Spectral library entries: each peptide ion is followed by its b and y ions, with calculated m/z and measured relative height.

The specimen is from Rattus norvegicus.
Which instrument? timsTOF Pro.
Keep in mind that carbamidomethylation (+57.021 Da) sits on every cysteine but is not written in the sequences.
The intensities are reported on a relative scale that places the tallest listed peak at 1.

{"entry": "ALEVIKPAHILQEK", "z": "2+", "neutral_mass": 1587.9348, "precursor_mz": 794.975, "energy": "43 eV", "data": {"1404.821": [0.17, "y(12)"],"1313.794": [0.27, "b(12)"],"1275.778": [0.33, "y(11)"],"1185.735": [0.25, "b(11)"],"1176.710": [0.37, "y(10)"],"1072.651": [0.31, "b(10)"],"1063.626": [1.00, "y(9)"],"959.567": [0.08, "b(9)"],"935.531": [0.66, "y(8)"],"838.478": [0.16, "y(7)"],"767.441": [0.36, "y(6)"],"630.382": [0.18, "y(5)"],"526.324": [0.35, "b(5)"],"517.298": [0.29, "y(4)"],"413.239": [0.64, "b(4)"],"404.214": [0.37, "y(3)"],"314.171": [0.56, "b(3)"]}}

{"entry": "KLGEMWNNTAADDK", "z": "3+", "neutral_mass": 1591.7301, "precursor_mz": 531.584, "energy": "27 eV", "data": {"973.456": [0.07, "b(8)"],"859.413": [0.12, "b(7)"],"848.374": [0.11, "y(8)"],"745.370": [0.21, "b(6)"],"734.332": [0.13, "y(7)"],"732.825": [0.18, "y(13)^2"],"676.283": [0.26, "y(12)^2"],"620.289": [0.22, "y(6)"],"559.291": [0.21, "b(5)"],"537.755": [0.16, "b(9)^2"],"519.241": [1.00, "y(5)"],"487.232": [0.32, "b(8)^2"],"448.204": [0.22, "y(4)"],"377.167": [0.41, "y(3)"],"262.140": [0.14, "y(2)"]}}

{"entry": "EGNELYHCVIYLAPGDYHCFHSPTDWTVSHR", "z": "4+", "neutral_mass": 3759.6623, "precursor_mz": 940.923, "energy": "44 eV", "data": {"1379.645": [0.38, "y(23)^2"],"1273.569": [0.20, "y(21)^2"],"1192.037": [0.20, "y(20)^2"],"1135.495": [0.49, "y(19)^2"],"1102.462": [0.35, "b(9)"],"1099.977": [0.69, "y(18)^2"],"1098.533": [0.39, "y(9)"],"1051.450": [0.48, "y(17)^2"],"1001.480": [0.46, "y(8)"],"965.426": [0.39, "y(15)^2"],"883.894": [0.71, "y(14)^2"],"785.405": [0.37, "y(6)"],"781.869": [0.74, "b(13)^2"],"746.350": [0.53, "b(12)^2"],"689.808": [0.84, "b(11)^2"],"608.277": [0.41, "b(10)^2"],"551.735": [0.91, "b(9)^2"],"502.201": [1.00, "b(8)^2"],"498.278": [0.58, "y(4)"],"399.210": [0.55, "y(3)"]}}

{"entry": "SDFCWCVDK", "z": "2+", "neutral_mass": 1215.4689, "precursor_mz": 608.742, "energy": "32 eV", "data": {"1129.444": [0.29, "y(8)"],"1014.417": [0.60, "y(7)"],"867.349": [0.67, "y(6)"],"856.275": [0.42, "b(6)"],"707.318": [1.00, "y(5)"],"696.245": [0.48, "b(5)"],"521.239": [0.60, "y(4)"],"510.165": [0.69, "b(4)"],"361.208": [0.40, "y(3)"],"350.135": [0.31, "b(3)"]}}

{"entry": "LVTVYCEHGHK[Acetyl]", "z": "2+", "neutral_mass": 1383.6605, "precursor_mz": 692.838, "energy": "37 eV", "data": {"1271.584": [0.17, "y(10)"],"1172.515": [0.69, "y(9)"],"1071.468": [0.24, "y(8)"],"1002.471": [0.23, "b(8)"],"972.399": [0.98, "y(7)"],"865.412": [0.40, "b(7)"],"809.336": [1.00, "y(6)"],"649.305": [0.38, "y(5)"],"520.263": [0.93, "y(4)"],"413.276": [0.31, "b(4)"],"383.204": [0.37, "y(3)"],"326.182": [0.36, "y(2)"],"314.207": [0.50, "b(3)"],"213.160": [0.53, "b(2)"]}}

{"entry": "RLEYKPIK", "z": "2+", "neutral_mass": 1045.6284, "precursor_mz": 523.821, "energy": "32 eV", "data": {"900.530": [0.20, "b(7)"],"890.535": [0.06, "y(7)"],"787.446": [0.12, "b(6)"],"777.451": [0.12, "y(6)"],"690.393": [1.00, "b(5)"],"648.408": [0.07, "y(5)"],"562.298": [0.19, "b(4)"],"485.345": [0.15, "y(4)"],"399.235": [0.22, "b(3)"],"357.250": [0.22, "y(3)"],"270.192": [0.18, "b(2)"],"260.197": [0.10, "y(2)"]}}

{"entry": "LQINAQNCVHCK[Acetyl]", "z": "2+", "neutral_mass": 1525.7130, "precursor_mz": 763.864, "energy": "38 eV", "data": {"1285.578": [0.20, "y(10)"],"1172.494": [0.30, "y(9)"],"1058.451": [0.26, "y(8)"],"1041.515": [0.22, "b(9)"],"987.414": [0.40, "y(7)"],"942.446": [0.23, "b(8)"],"859.355": [0.36, "y(6)"],"782.416": [0.11, "b(7)"],"745.312": [0.20, "y(5)"],"668.373": [0.22, "b(6)"],"585.281": [0.27, "y(4)"],"540.314": [0.32, "b(5)"],"486.213": [1.00, "y(3)"],"469.277": [0.37, "b(4)"],"355.234": [0.35, "b(3)"],"349.154": [0.20, "y(2)"],"242.150": [0.41, "b(2)"]}}

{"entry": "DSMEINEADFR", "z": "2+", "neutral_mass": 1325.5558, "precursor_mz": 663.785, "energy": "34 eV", "data": {"1124.504": [0.28, "y(9)"],"993.464": [0.72, "y(8)"],"864.421": [1.00, "y(7)"],"751.337": [0.95, "y(6)"],"637.294": [0.29, "y(5)"],"576.233": [0.55, "b(5)"],"508.251": [0.38, "y(4)"],"463.149": [0.94, "b(4)"],"437.214": [0.78, "y(3)"],"334.107": [0.42, "b(3)"],"322.187": [0.51, "y(2)"]}}

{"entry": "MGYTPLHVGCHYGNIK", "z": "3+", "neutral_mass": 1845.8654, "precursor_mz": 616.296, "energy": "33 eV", "data": {"1184.563": [0.22, "y(10)"],"1116.496": [0.27, "b(10)"],"1047.504": [0.26, "y(9)"],"948.436": [0.28, "y(8)"],"891.414": [0.43, "y(7)"],"858.420": [0.67, "y(15)^2"],"829.909": [0.56, "y(14)^2"],"748.377": [0.55, "y(13)^2"],"731.383": [0.45, "y(6)"],"697.854": [1.00, "y(12)^2"],"649.327": [0.48, "y(11)^2"],"594.325": [0.28, "y(5)"],"592.785": [0.46, "y(10)^2"],"453.180": [0.32, "b(4)"],"431.261": [0.71, "y(4)"],"352.133": [0.91, "b(3)"]}}

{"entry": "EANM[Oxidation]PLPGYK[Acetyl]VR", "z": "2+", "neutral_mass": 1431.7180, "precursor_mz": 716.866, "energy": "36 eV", "data": {"1232.646": [0.32, "y(10)"],"1118.603": [0.05, "y(9)"],"989.440": [0.18, "b(9)"],"971.567": [0.95, "y(8)"],"874.515": [0.31, "y(7)"],"761.430": [1.00, "y(6)"],"672.302": [0.33, "b(6)"],"664.378": [0.18, "y(5)"],"607.356": [0.28, "y(4)"],"559.218": [0.39, "b(5)"],"462.165": [0.38, "b(4)"],"444.293": [0.21, "y(3)"],"315.130": [0.47, "b(3)"],"274.187": [0.29, "y(2)"]}}

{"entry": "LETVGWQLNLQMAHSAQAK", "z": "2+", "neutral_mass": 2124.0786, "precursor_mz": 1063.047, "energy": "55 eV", "data": {"1439.742": [0.47, "y(13)"],"1311.684": [0.18, "y(12)"],"1154.620": [0.63, "b(10)"],"1084.557": [0.38, "y(10)"],"971.473": [0.39, "y(9)"],"927.493": [0.79, "b(8)"],"843.414": [0.07, "y(8)"],"814.409": [0.50, "b(7)"],"712.374": [0.40, "y(7)"],"686.351": [0.45, "b(6)"],"641.337": [0.32, "y(6)"],"504.278": [0.17, "y(5)"],"500.271": [0.47, "b(5)"],"346.208": [0.64, "y(3)"],"344.182": [1.00, "b(3)"]}}

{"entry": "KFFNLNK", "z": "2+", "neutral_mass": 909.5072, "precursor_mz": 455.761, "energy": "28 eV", "data": {"782.420": [0.91, "y(6)"],"764.409": [0.28, "b(6)"],"650.366": [0.54, "b(5)"],"635.351": [0.69, "y(5)"],"537.282": [0.44, "b(4)"],"488.283": [0.60, "y(4)"],"423.239": [0.26, "b(3)"],"374.240": [1.00, "y(3)"],"276.171": [0.36, "b(2)"],"261.156": [0.40, "y(2)"]}}